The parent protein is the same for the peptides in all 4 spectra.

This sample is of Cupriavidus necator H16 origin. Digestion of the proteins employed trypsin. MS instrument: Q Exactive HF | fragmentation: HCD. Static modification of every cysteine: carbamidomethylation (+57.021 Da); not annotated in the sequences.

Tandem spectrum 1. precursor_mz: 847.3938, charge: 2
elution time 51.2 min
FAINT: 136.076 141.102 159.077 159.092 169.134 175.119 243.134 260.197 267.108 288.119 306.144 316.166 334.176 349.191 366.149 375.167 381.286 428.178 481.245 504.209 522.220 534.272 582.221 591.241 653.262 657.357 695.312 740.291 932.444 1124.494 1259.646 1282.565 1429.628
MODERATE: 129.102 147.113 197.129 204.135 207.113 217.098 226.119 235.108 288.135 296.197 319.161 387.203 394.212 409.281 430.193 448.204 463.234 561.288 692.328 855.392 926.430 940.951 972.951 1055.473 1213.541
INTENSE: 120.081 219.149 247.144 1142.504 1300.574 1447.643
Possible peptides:
1. FVFSASEAYMIEDGK (99%)
Peak annotations: 120.081 = immonium F; 129.102 = y1-H2O; 136.076 = immonium Y; 147.113 = y1; 159.077 = internal SA; 204.135 = y2; 207.113 = internal FS-CO; 217.098 = internal FS-H2O; 219.149 = a2; 235.108 = internal FS; 243.134 = internal IE; 247.144 = b2; 288.119 = internal ASE; 288.135 = internal FSA-H2O; 306.144 = internal FSA; 316.166 = internal VFS-H2O; 319.161 = y3; 334.176 = internal VFS; 366.149 = internal AYM; 394.212 = b3; 430.193 = y4-H2O; 448.204 = y4; 463.234 = b4-H2O; 481.245 = b4; 534.272 = b5-H2O; 561.288 = y5; 692.328 = y6; 855.392 = y7; 926.430 = y8; 1055.473 = y9; 1124.494 = y10-H2O; 1142.504 = y10; 1213.541 = y11; 1282.565 = y12-H2O; 1300.574 = y12; 1429.628 = y13-H2O; 1447.643 = y13

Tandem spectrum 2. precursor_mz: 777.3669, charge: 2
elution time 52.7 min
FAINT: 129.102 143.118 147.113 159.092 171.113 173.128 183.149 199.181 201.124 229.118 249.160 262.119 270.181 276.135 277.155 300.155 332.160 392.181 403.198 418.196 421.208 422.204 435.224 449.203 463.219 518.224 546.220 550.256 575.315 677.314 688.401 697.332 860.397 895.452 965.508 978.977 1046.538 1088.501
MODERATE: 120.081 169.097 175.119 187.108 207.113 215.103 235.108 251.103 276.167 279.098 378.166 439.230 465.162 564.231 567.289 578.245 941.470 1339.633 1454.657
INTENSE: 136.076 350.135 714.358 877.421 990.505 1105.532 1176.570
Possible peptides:
1. VDYADLYFQYTR (99%)
Peak annotations: 120.081 = immonium F; 136.076 = immonium Y; 175.119 = y1; 187.108 = a2; 201.124 = internal DL-CO; 207.113 = internal YA-CO; 215.103 = b2; 229.118 = internal DL; 235.108 = internal YA; 249.160 = internal LY-CO; 251.103 = internal DY-CO; 276.135 = internal FQ; 276.167 = y2; 277.155 = internal LY; 279.098 = internal DY; 300.155 = internal ADL; 350.135 = internal DYA; 378.166 = b3; 392.181 = internal DLY; 421.208 = a4; 422.204 = y3-NH3; 439.230 = y3; 449.203 = b4; 463.219 = internal YADL; 465.162 = internal DYAD; 546.220 = b5-H2O; 564.231 = b5; 567.289 = y4; 677.314 = b6; 697.332 = y5-NH3; 714.358 = y5; 860.397 = y6-NH3; 877.421 = y6; 990.505 = y7; 1088.501 = y8-NH3; 1105.532 = y8; 1176.570 = y9; 1339.633 = y10; 1454.657 = y11

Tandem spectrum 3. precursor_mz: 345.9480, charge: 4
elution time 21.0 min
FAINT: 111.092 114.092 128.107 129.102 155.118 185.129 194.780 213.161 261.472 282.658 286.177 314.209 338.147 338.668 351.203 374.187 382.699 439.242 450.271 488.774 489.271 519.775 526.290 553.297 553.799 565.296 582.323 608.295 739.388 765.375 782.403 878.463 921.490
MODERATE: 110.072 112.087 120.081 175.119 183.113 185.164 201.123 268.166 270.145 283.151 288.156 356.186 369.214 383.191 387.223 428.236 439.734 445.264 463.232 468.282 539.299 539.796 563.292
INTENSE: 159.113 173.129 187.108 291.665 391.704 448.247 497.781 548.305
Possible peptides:
1. VSVTVIAEHGGRR (99%)
Peak annotations: 110.072 = immonium H; 112.087 = immonium R-NH3; 159.113 = a2; 173.129 = internal VT-CO; 175.119 = y1; 183.113 = internal VT-H2O; 185.129 = internal IA; 185.164 = internal VI-CO; 187.108 = b2; 194.780 = y5^3; 201.123 = internal VT; 213.161 = internal VI; 261.472 = y7^3; 268.166 = b3-H2O; 270.145 = internal SVT-H2O; 283.151 = y5-NH3^2; 286.177 = b3; 288.156 = internal SVT; 291.665 = y5^2; 314.209 = internal TVI; 338.147 = internal AEH; 356.186 = y6^2; 369.214 = b4-H2O; 382.699 = y7-H2O^2; 383.191 = y7-NH3^2; 387.223 = b4; 391.704 = y7^2; 428.236 = y4-NH3; 439.242 = y8-H2O^2; 439.734 = y8-NH3^2; 445.264 = y4; 448.247 = y8^2; 468.282 = b5-H2O; 488.774 = y9-H2O^2; 489.271 = y9-NH3^2; 497.781 = y9^2; 539.299 = y10-H2O^2; 539.796 = y10-NH3^2; 548.305 = y10^2; 565.296 = y5-NH3; 582.323 = y5; 765.375 = y7-NH3; 782.403 = y7; 878.463 = y8-NH3

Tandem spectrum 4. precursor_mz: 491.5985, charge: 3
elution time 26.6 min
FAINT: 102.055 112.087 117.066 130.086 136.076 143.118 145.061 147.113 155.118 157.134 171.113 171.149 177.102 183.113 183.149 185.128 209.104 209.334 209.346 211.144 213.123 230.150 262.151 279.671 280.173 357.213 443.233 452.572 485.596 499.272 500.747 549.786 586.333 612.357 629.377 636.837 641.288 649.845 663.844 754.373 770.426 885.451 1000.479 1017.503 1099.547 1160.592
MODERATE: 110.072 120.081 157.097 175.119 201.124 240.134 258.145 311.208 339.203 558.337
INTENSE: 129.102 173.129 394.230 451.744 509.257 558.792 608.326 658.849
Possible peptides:
1. GVTVVDDGTLANRR (99%)
Peak annotations: 112.087 = immonium R-NH3; 129.102 = a2; 157.097 = b2; 157.134 = internal LA-CO; 173.129 = internal VT-CO; 175.119 = y1; 183.113 = internal VT-H2O; 185.128 = internal LA; 201.124 = internal VT; 230.150 = a3; 240.134 = b3-H2O; 258.145 = b3; 339.203 = b4-H2O; 357.213 = b4; 394.230 = y7^2; 443.233 = y8-NH3^2; 451.744 = y8^2; 485.596 = p-H2O^3; 499.272 = y4-NH3; 500.747 = y9-NH3^2; 509.257 = y9^2; 549.786 = y10-H2O^2; 558.792 = y10^2; 608.326 = y11^2; 612.357 = y5-NH3; 649.845 = b13^2; 658.849 = y12^2; 770.426 = y7-NH3; 885.451 = y8-NH3; 1000.479 = y9-NH3; 1017.503 = y9; 1099.547 = y10-NH3

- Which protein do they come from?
  Metalloprotease TldD (tldD, Q0KCK6).

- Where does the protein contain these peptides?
  VDYADLYFQYTR (41-52), VSVTVIAEHGGRR (195-207), GVTVVDDGTLANRR (298-311), FVFSASEAYMIEDGK (408-422).

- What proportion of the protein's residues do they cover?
  Together they cover 54 out of 486 residues (11%).